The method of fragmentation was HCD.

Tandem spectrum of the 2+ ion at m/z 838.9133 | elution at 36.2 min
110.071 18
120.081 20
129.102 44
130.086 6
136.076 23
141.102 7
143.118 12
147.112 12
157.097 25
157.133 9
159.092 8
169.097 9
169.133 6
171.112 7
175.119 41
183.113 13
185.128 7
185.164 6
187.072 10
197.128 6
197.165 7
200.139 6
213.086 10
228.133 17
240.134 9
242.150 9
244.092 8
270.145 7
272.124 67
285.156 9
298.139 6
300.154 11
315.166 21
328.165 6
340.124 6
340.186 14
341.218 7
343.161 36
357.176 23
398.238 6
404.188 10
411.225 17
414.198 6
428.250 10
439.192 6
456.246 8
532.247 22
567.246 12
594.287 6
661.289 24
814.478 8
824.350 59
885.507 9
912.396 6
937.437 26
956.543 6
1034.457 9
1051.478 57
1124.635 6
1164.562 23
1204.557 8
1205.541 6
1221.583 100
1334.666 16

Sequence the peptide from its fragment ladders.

For precursor m/z 838.9133 and charge 2+: neutral mass 1675.812 Da.

Reading the y ions from the C-terminus, with water plus a proton (19.018) as the start:
y1 175.119: +156.101 = R
y3 404.188: +229.069 = a gap consistent with D + N
y4 532.247: +128.059 = Q
y5 661.289: +129.042 = E
y6 824.350: +163.061 = Y
y7 937.437: +113.087 = L/I
y8 1051.478: +114.041 = N
y9 1164.562: +113.084 = L/I
y10 1221.583: +57.021 = G
y11 1334.666: +113.083 = L/I
Last y -> MH+ (whole peptide): 342.15 = an unresolved gap

b series, reading in from the N-terminus, initial value a proton (1.007):
b? 157.097: +156.090 = a gap consistent with R, or G + V
b? 272.124: +115.027 = D
b? 343.161: +71.037 = A
b? 456.246: +113.085 = L/I

What the steps support is [156.090 Da]DALGLNLYEQ[229.069 Da]R; they leave the rest open. Mass does not tell L from I, so L stands for either.

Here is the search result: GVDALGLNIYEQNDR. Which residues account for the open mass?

GV accounts for the 156.090 gap (calc. 156.090).
ND accounts for the 229.069 gap (calc. 229.070).
The peptide's calculated mass is 1675.817 Da.

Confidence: 0.99
Assignments:
m/z 175.119: y1
m/z 404.188: y3
m/z 532.247: y4
m/z 661.289: y5
m/z 824.350: y6
m/z 937.437: y7
m/z 1051.478: y8
m/z 1164.562: y9
m/z 1221.583: y10
m/z 1334.666: y11
m/z 157.097: b2
m/z 272.124: b3
m/z 343.161: b4
m/z 456.246: b5
m/z 1034.457: y8-NH3
m/z 1204.557: y10-NH3
m/z 129.102: a2
m/z 315.166: a4
m/z 428.250: a5
m/z 143.118: internal LG-CO
m/z 157.133: internal AL-CO
m/z 171.112: internal LG
m/z 185.128: internal AL
m/z 187.072: internal DA
m/z 200.139: internal LN-CO
m/z 228.133: internal LN
m/z 242.150: internal ALG
m/z 285.156: internal GLN
m/z 300.154: internal DAL
m/z 341.218: internal LNI
m/z 357.176: internal DALG
m/z 398.238: internal LGLN
m/z 136.076: Imm-Y